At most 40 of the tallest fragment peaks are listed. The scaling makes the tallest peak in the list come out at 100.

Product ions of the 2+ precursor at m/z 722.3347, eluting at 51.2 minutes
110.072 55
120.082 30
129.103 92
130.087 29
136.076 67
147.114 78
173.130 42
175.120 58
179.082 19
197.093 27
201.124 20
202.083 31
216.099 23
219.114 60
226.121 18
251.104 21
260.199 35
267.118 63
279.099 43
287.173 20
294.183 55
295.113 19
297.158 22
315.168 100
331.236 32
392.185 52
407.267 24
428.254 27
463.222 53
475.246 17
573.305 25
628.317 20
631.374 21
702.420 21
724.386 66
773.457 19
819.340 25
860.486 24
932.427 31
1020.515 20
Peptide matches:
  YMEC[Carbamidomethyl]SAATQVGVK, probability 99%
Mods: carbamidomethylation on C4; Elemental formula: C60H98N16O21S2; Theoretical neutral mass: 1442.6534 Da; Matched intensity: 30%; Bonds covered: 7 of 12; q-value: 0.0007; From protein: Rho family GTPase (RAC1, A0A1D8PDV5); Protein's organism: Candida albicans; Observed mass: 1442.655 Da; Order not fixed by the main ion series: Y1-M2, T8-V12
Peak annotations: y1-H2O = 129.10, y1 = 147.11, immonium Y = 136.08, a2 = 267.12, y1-NH3 = 130.09, y9 = 860.49, y7 = 702.42, y6 = 631.37, y10 = 1020.52, b2 = 295.11, y8 = 773.46

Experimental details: Sample organism: Candida albicans. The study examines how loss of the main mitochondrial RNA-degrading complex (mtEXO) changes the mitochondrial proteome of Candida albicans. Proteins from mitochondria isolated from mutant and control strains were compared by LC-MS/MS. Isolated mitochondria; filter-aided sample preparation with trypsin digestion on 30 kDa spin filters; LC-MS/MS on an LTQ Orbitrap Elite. Sample conditions: material: isolated mitochondria; extract: FASP trypsin digest. Cleaved with trypsin. The mass spectrometer used was LTQ Orbitrap Elite, with HCD as the fragmentation method.